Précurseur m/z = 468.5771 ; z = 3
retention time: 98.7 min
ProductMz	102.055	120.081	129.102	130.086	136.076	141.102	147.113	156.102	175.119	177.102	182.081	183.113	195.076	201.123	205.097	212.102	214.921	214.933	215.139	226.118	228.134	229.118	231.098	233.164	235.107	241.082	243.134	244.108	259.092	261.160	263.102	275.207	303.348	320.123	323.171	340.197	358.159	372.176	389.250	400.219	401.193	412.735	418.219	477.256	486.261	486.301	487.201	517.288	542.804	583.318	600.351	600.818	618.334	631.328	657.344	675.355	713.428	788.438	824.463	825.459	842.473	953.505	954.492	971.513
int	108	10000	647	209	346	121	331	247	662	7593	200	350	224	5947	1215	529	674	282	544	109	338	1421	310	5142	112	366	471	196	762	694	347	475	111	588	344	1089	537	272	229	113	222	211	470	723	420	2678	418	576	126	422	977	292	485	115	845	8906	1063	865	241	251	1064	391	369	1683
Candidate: GFDIEELNPNKK
Conf.: very high
Theoretical neutral mass: 1402.7092 Da | Error: +0.2 ppm | Measured neutral mass: 1402.709 Da
Assignments:
102.055: imm(E)
120.081: imm(F)
129.102: y1-H2O
130.086: y1-NH3
147.113: y1
177.102: a2
201.123: internal DI-CO
205.097: b2
212.102: internal NP
215.139: internal IE-CO
228.134: internal LN
229.118: internal DI
231.098: internal EE-CO
235.107: internal FD-CO
241.082: internal EE-H2O
243.134: internal IE
259.092: internal EE
263.102: internal FD
275.207: y2
320.123: b3
340.197: internal PNK
358.159: internal DIE
372.176: internal IEE
389.250: y3
412.735: y7-H2O++
477.256: y8-H2O++
486.261: y8++
486.301: y4
487.201: internal DIEE
542.804: y9++
583.318: y5-NH3
600.351: y5
713.428: y6
824.463: y7-H2O
825.459: y7-H2O isotope
842.473: y7
953.505: y8-H2O
954.492: y8-NH3
971.513: y8

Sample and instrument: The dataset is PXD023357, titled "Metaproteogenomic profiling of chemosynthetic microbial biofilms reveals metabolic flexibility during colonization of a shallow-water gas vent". Experimental condition: organism: microbial mat metagenome (Epsilon- and Gammaproteobacteria); material: filamentous microbial biofilm; setting: shallow-water marine gas vent, about 3 m depth; extract: total protein, Laemmli buffer and urea, in-gel trypsin digest; method: label-free nanoLC-MS/MS, C18, Q Exactive HF, data-dependent acquisition. For digestion, trypsin was used.